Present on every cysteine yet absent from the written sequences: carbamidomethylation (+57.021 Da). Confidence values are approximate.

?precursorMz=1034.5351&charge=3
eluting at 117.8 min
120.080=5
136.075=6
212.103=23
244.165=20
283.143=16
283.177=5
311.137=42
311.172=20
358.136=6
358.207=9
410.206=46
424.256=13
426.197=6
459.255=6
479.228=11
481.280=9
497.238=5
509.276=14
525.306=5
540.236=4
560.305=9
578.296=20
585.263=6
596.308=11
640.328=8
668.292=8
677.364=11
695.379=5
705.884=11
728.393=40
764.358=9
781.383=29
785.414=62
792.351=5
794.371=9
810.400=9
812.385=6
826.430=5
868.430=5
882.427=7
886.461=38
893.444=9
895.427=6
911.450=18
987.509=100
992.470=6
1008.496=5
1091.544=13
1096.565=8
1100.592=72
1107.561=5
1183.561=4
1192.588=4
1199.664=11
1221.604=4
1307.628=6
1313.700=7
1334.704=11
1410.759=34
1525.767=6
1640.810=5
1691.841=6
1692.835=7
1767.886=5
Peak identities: y2 = 244.17 | y3 = 358.21 | y4 = 459.26 | y5 = 560.31 | y7 = 728.39 | y8 = 785.41 | y9 = 886.46 | y10 = 987.51 | y11 = 1100.59 | y12 = 1199.66 | y13 = 1313.70 | y14 = 1410.76 | y14²⁺ = 705.88 | y15 = 1525.77 | y18 = 1767.89 | b2 = 311.14 | b3 = 410.21 | b4 = 509.28 | b5 = 596.31 | b6 = 695.38 | b7 = 810.40 | b8 = 911.45 | b9 = 1008.50 | b10 = 1107.56 | b11 = 1221.60 | b12 = 1334.70 | b16 = 1691.84 | y17-H2O = 1692.84 | b5-H2O = 578.30 | b6-H2O = 677.36 | b8-H2O = 893.44 | a2 = 283.14 | a4 = 481.28 | internal PN = 212.10 | internal PVN = 311.17 | internal GAND = 358.14 | internal PVNL = 424.26 | internal DPNV = 426.20 | imm(F) = 120.08 | imm(Y) = 136.08
First choice: YFVVSVDTPVNLGANDPNVITTGPATTNPK
Confidence: 99%
Elemental formula: C138H217N35O46; Calculated monoisotopic mass: 3100.5717 Da; Order not shown by the fragments: Y1-F2, G13-N15, P24-A25, P29-K30

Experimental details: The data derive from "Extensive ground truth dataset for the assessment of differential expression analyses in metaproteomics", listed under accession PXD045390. A ground-truth metaproteomics dataset built to benchmark statistical methods for differential protein abundance. Six microbes were grown in biological quadruplicate under one or two conditions (temperature, light, medium, or closely related strains) and their peptides were mixed at defined ratios into three background matrices (mouse feces, sterile corn root, gnotobiotic mouse feces), giving 13 mixes of different complexity in quadruplicate; pure cultures were also measured. Digest: trypsin. Data were collected with HCD fragmentation on Orbitrap Exploris 480.